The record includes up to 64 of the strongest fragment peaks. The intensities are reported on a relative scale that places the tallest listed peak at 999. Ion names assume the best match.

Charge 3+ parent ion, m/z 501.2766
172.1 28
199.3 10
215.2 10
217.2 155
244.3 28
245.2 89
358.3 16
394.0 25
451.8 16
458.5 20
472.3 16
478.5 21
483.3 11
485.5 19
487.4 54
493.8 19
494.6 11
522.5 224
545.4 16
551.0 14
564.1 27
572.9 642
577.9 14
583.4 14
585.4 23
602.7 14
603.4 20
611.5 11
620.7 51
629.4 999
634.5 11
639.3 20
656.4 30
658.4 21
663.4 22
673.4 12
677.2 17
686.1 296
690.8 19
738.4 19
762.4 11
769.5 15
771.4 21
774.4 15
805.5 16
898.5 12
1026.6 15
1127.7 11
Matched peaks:
- 217.2: a2
- 244.3: y4(2+)
- 245.2: b2
- 394.0: y7(2+)
- 458.5: y8(2+)
- 487.4: y4
- 522.5: y10(2+)
- 572.9: y11(2+)
- 585.4: y5-NH3
- 629.4: y12(2+)
- 656.4: y6-NH3
- 686.1: y13(2+)
Proposed peptide: MLITGAELADGRVR
Confidence: confident, 99%
Lower-ranked matches: -
Modified residues: none
Monoisotopic mass: 1500.8082 Da
Error: -0.2 ppm
Order not fixed by the main ion series: G5-A6, L8-D10, G11-R14

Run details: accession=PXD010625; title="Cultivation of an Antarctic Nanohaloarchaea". Sample conditions: run type: fraction series; organism: Candidatus Nanohaloarchaeum antarcticus with Halorubrum lacusprofundi (enrichment co-culture); material: cells (whole cell protein extract); extract: SDS-PAGE gel slice, in-gel trypsin digest; fraction: gel slice 52-95 kDa. Cleavage enzyme: trypsin. Recorded on Orbitrap Fusion Lumos. Low-resolution MS/MS; allow 0.5 m/z on fragment masses.